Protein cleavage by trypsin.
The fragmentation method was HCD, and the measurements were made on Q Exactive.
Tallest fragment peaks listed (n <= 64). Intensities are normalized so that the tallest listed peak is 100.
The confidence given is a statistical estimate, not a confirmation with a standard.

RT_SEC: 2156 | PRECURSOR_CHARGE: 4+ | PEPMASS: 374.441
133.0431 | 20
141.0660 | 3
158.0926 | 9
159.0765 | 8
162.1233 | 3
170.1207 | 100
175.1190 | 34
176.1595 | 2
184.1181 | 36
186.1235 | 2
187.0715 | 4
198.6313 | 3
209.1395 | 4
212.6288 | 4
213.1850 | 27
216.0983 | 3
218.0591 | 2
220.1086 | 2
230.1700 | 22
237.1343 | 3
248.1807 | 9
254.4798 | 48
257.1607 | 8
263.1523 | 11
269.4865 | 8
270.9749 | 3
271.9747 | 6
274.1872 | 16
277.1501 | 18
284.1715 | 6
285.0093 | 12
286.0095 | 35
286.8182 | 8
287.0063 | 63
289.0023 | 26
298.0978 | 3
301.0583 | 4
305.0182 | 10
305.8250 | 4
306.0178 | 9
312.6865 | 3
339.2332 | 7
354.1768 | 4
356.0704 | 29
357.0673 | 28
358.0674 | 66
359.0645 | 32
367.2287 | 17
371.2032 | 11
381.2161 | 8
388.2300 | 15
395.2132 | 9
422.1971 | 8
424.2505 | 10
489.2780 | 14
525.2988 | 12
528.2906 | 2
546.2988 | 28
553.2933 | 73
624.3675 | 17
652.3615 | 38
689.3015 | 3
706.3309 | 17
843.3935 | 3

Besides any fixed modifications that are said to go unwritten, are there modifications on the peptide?
Yes, list a TMT 6/10/11-plex tag on the N-terminus and carbamidomethylation on C6.

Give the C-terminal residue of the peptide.
Arginine (R).

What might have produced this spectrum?
(+229.16)-HGEVHC(+57.02)GTNVR
Posterior probability: 0.99

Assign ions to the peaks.
175.1190 -> y1, 274.1872 -> y2, 388.2300 -> y3, 489.2780 -> y4, 546.2988 -> y5, 706.3309 -> y6, 843.3935 -> y7, 422.1971 -> y7++, 367.2287 -> b1, 184.1181 -> b1++, 424.2505 -> b2, 212.6288 -> b2++, 553.2933 -> b3, 277.1501 -> b3++, 652.3615 -> b4, 395.2132 -> b5++, 158.0926 -> y1-NH3, 257.1607 -> y2-NH3, 371.2032 -> y3-NH3, 528.2906 -> y5-H2O, 689.3015 -> y6-NH3, 339.2332 -> a1, 525.2988 -> a3, 624.3675 -> a4, 133.0431 -> Imm-C(cam), 230.1700 -> intact tag

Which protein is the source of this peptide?
Protein-arginine deiminase type-4 (PADI4, Q9UM07), residues 640 to 650.

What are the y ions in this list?
y1, y2, y3, y4, y5, y6 and y7.

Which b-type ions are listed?
b1, b2, b3, b4 and b5.

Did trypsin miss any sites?
No, none.